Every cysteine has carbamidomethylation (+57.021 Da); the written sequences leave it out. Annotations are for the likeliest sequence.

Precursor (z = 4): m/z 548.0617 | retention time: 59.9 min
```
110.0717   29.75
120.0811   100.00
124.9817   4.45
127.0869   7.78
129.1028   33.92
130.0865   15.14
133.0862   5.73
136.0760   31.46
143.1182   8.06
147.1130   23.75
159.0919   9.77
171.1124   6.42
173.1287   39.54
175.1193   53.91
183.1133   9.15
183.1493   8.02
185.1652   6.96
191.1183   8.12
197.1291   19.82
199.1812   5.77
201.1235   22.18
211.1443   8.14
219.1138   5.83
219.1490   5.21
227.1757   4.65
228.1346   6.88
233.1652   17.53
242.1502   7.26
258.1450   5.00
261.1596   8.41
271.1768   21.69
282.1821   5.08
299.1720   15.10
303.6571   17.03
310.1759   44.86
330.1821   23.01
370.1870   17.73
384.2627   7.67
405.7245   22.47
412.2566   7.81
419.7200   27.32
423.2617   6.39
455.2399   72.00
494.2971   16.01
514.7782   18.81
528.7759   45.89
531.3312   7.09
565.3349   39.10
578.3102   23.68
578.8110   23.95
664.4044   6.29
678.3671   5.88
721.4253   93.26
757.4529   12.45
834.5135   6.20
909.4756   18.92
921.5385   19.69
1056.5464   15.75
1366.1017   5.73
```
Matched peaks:
147.1130	y1
310.1759	y2
423.2617	y3
494.2971	y4
565.3349	y5
664.4044	y6
721.4253	y7
834.5135	y8
921.5385	y9
370.1870	b6++
419.7200	b7++
909.4756	b8
455.2399	b8++
1056.5464	b9
528.7759	b9++
578.3102	b10++
678.3671	b12++
129.1028	y1-H2O
130.0865	y1-NH3
127.0869	b2-NH3++
143.1182	int. AV-CO
171.1124	int. AV
173.1287	int. LS-CO
183.1133	int. LS-H2O
191.1183	int. AF-CO
201.1235	int. LS
219.1138	int. AF
228.1346	int. GVA
242.1502	int. AVA
258.1450	int. SLG
299.1720	int. GVAA
110.0717	imm(H)
120.0811	imm(F)
136.0760	imm(Y)
578.8110	b10++ M+1
Interpretation: LRNHM[+15.9949]AVAFVLSLGVAALYK (0.99)
PTMs: oxidation on M5
Elemental formula: C101H165N27O25S
Cleavages seen: 14 of 19
Precursor neutral mass: 2188.218 Da
Order not fixed by the main ion series: L1-A6

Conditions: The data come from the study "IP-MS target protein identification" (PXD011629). Sample conditions: material: SDS-PAGE gel band of immunoprecipitate; treatment: immunoprecipitation with monoclonal antibody; extract: antibody pull-down, in-gel digest. Digest: trypsin. The fragmentation method was HCD.